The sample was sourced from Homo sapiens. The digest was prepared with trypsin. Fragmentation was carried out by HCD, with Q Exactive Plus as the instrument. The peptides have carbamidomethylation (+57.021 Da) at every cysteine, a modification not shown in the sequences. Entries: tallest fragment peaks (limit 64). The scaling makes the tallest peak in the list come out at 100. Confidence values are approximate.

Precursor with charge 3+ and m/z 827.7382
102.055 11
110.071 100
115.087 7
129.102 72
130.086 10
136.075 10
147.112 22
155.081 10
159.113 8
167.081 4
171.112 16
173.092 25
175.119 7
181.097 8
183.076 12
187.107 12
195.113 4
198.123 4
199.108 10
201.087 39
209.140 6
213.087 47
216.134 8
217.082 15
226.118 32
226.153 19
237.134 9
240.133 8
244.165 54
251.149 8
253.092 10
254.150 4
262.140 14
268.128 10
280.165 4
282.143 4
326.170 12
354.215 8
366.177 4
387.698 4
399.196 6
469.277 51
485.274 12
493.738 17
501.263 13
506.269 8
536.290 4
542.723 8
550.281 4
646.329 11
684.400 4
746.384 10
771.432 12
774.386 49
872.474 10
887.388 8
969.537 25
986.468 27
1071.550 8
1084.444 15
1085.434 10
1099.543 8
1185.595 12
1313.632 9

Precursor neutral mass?
First m/z − 1.00728, then × 3: 2480.193 Da.

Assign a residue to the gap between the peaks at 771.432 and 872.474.
With a residue mass of 101.048, threonine (T) matches the gap of 101.042.

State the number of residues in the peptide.
22 amino acid residues.

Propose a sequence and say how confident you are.
VSYRAS[Phospho]QPDLVDTPTSSKPQPK (firm, 98%)

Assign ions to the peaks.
[(129.102, "y1-H2O"), (130.086, "y1-NH3"), (136.075, "Y immonium"), (147.112, "y1"), (159.113, "a2"), (187.107, "b2"), (226.153, "y2-H2O"), (244.165, "y2"), (326.170, "internal PDL"), (354.215, "y3-H2O"), (387.698, "b7-H3PO4++"), (469.277, "y4"), (485.274, "y9++"), (493.738, "b9-H3PO4++"), (501.263, "internal PTSSK"), (506.269, "b4"), (542.723, "b9++"), (550.281, "b10-H3PO4++"), (646.329, "b6-H3PO4"), (684.400, "y6"), (771.432, "y7"), (774.386, "b7-H3PO4"), (872.474, "y8"), (969.537, "y9"), (986.468, "b9-H3PO4"), (1084.444, "b9"), (1099.543, "b10-H3PO4"), (1185.595, "y11"), (1313.632, "b12-H3PO4")]

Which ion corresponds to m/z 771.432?
Ion y7 is the peak at m/z 771.432: the last 7 residues (SSKPQPK), charge 1+.

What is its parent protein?
Proliferation marker protein Ki-67 (MKI67, P46013), residues 1735 to 1756.